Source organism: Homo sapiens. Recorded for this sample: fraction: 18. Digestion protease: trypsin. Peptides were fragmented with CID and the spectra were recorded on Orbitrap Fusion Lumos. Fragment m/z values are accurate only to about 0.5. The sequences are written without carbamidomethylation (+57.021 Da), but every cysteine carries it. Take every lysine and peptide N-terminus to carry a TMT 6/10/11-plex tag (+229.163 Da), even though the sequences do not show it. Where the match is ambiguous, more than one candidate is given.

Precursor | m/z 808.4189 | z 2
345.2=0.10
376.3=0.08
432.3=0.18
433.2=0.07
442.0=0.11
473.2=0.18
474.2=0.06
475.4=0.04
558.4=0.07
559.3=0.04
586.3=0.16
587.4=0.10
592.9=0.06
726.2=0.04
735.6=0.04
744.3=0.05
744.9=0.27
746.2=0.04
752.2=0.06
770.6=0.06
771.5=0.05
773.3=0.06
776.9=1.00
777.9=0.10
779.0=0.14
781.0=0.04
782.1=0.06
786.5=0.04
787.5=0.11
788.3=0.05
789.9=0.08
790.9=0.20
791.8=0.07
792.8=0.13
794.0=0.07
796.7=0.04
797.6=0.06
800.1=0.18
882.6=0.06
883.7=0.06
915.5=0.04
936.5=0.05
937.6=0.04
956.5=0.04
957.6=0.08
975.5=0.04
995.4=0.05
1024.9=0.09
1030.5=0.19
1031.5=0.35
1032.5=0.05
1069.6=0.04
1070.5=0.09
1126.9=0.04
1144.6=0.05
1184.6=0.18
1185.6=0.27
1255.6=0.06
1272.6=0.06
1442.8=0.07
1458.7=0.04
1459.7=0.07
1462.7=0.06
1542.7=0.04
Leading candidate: DQLPSWIDQER
Confidence: very strong, 99%
Mods: only the fixed ones | Precursor mass error: +1.7 ppm | Cleavages seen: 7 of 10 | Protein match: Cytoplasmic dynein 2 heavy chain 1 (DYNC2H1, Q8NCM8) | Residues: 3612-3622 | Protein's organism: Homo sapiens | Order not fixed by the main ion series: P4-S5, Q9-R11
Peak assignments: {"y3": 432.3, "y8": 1030.5, "b1": 345.2, "b2": 473.2, "b3": 586.3, "b5": 770.6, "b6": 956.5, "b7": 1069.6, "b8": 1184.6, "y7-H2O": 915.5, "a3": 558.4, "b2 isotope": 474.2}